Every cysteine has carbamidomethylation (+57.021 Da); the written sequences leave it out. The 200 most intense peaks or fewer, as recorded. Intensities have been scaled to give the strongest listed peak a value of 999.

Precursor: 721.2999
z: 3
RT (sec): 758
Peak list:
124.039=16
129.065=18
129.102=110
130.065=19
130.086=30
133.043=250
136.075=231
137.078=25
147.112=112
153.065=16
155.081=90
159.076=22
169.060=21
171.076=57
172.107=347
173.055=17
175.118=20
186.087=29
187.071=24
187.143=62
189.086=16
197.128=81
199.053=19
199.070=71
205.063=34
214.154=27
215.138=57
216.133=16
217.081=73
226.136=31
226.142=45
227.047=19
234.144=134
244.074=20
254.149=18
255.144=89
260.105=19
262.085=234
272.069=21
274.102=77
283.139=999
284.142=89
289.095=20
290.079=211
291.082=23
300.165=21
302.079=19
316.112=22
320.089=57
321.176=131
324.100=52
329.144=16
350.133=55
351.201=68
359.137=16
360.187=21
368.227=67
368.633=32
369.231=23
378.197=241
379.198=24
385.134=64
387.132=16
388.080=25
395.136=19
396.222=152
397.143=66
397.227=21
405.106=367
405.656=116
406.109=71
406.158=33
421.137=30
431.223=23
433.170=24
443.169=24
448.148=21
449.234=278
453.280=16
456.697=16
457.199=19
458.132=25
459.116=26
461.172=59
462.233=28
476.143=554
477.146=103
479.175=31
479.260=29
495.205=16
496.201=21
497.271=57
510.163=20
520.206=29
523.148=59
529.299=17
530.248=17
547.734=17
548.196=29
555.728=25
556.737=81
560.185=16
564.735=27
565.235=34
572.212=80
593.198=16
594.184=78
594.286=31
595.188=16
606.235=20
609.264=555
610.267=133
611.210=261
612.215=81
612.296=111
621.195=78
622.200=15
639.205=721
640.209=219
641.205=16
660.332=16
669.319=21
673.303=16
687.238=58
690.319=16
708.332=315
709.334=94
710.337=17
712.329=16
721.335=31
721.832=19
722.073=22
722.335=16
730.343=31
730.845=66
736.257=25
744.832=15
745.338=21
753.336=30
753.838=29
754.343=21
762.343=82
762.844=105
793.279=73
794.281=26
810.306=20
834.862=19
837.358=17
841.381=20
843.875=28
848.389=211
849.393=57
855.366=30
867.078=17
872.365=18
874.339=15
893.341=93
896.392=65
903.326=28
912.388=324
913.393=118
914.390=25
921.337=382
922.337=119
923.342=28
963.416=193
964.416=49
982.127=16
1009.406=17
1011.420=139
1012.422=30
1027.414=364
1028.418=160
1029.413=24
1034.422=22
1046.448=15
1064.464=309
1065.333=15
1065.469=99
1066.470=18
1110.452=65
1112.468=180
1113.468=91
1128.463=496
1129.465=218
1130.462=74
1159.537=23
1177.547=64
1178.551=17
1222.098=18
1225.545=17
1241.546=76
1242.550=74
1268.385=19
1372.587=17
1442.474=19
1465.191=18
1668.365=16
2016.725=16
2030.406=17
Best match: CEDAYPGQITDGM(ox)VCAGSSK
Match probability: 99%
Molecular formula: C86H136N24O35S3
Mass error: +0.8 ppm
Share of listed intensity explained: 79%
Bonds covered: 18 of 19
From protein: Kallikrein-8 (KLK8, O60259)
Location: 184-203
Organism: Homo sapiens
Precursor neutral mass: 2160.878 Da
Order not fixed by the main ion series: C1-E2
Peaks accounted for:
129.065 int(AG)
129.102 y1-H2O
130.086 y1-NH3
133.043 a1
136.075 immonium Y
137.078 immonium Y isotope
147.112 y1
155.081 int(PG)
159.076 int(DA-CO)
173.055 int(DG)
186.087 int(GQ)
187.071 int(DA)
187.143 int(IT-CO)
189.086 int(TD-CO)
197.128 int(IT-H2O)
199.070 int(TD-H2O)
205.063 int(GM(ox))
215.138 int(IT)
216.133 y2-H2O
217.081 int(TD)
234.144 y2
260.105 int(VC)
262.085 a2
272.069 b2-H2O
274.102 int(TDG)
283.139 int(PGQ)
284.142 int(PGQ) isotope
289.095 int(CAG)
290.079 b2
291.082 b2 isotope
316.112 int(EDA)
320.089 int(DGM(ox))
321.176 y3
350.133 int(DAY)
360.187 y4-H2O
378.197 y4
379.198 y4 isotope
396.222 int(PGQI)
397.227 int(PGQI) isotope
405.106 b3
406.109 b3 isotope
421.137 int(TDGM(ox))
431.223 y5-H2O
448.148 a4
449.234 y5
456.697 y9^2+
457.199 y9^2+ isotope
458.132 b4-H2O
476.143 b4
477.146 b4 isotope
479.175 int(EDAY)
497.271 int(PGQIT)
555.728 y11-H2O^2+
564.735 y11^2+
565.235 y11^2+ isotope
609.264 y6
610.267 y6 isotope
611.210 a5
612.215 a5 isotope
612.296 int(PGQITD)
621.195 b5-H2O
622.200 b5-H2O isotope
639.205 b5
640.209 b5 isotope
690.319 y7-H2O
708.332 y7
709.334 y7 isotope
710.337 y7 2nd isotope
730.343 y15-CH4SO^2+
736.257 b6
753.336 y15-H2O^2+
753.838 y15-H2O^2+ isotope
754.343 y15-H2O^2+ 2nd isotope
762.343 y15^2+
762.844 y15^2+ isotope
793.279 b7
794.281 b7 isotope
834.862 y16-H2O^2+
837.358 y8-H2O
843.875 y16^2+
848.389 y9-CH4SO
849.393 y9-CH4SO isotope
855.366 y8
893.341 a8
903.326 b8-H2O
912.388 y9
913.393 y9 isotope
914.390 y9 2nd isotope
921.337 b8
922.337 b8 isotope
923.342 b8 2nd isotope
963.416 y10-CH4SO
964.416 y10-CH4SO isotope
1009.406 y10-H2O
1027.414 y10
1028.418 y10 isotope
1029.413 y10 2nd isotope
1034.422 b9
1064.464 y11-CH4SO
1065.469 y11-CH4SO isotope
1066.470 y11-CH4SO 2nd isotope
1110.452 y11-H2O
1128.463 y11
1129.465 y11 isotope
1130.462 y11 2nd isotope
1177.547 y12-CH4SO
1178.551 y12-CH4SO isotope
1241.546 y12
1242.550 y12 isotope

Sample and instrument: The sample was taken from Homo sapiens. The proteins underwent trypsin digestion. Dissociation method: HCD.